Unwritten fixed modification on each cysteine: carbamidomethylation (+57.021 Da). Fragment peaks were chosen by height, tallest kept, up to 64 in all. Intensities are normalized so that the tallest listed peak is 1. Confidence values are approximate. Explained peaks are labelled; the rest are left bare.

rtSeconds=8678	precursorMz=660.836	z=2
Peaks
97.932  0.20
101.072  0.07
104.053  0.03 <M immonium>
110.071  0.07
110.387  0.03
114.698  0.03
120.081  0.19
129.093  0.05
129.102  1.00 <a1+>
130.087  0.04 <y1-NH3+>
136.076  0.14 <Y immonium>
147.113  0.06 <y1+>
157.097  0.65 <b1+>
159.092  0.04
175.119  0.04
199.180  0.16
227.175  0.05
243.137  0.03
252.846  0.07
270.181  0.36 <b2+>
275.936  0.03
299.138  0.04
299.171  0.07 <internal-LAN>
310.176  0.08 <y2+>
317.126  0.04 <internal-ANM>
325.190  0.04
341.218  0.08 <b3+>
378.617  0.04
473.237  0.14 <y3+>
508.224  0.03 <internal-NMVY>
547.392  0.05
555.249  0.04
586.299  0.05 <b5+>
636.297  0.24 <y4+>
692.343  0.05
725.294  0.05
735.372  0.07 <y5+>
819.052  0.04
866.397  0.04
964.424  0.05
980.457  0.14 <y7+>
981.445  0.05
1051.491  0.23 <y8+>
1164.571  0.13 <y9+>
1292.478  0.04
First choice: (+43.01)-ILANMVYYYK
Match confidence: good
Bond coverage: 8 of 9 | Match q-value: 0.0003 | Protein's organism: Nematostella vectensis | Residues whose order the peaks leave open: N4-M5

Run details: Sampled organism(s): Nematostella vectensis. Eggs dejellied with cysteine; lysis in 8 M urea/ammonium bicarbonate, DTT/iodoacetamide, trypsin digestion, C18 StageTip desalting; nanoUHPLC 180-min gradient on 50 cm PepMap C18, Q Exactive Plus, data-dependent top-15 HCD. Peptides were generated by digestion with trypsin. Fragmented by HCD.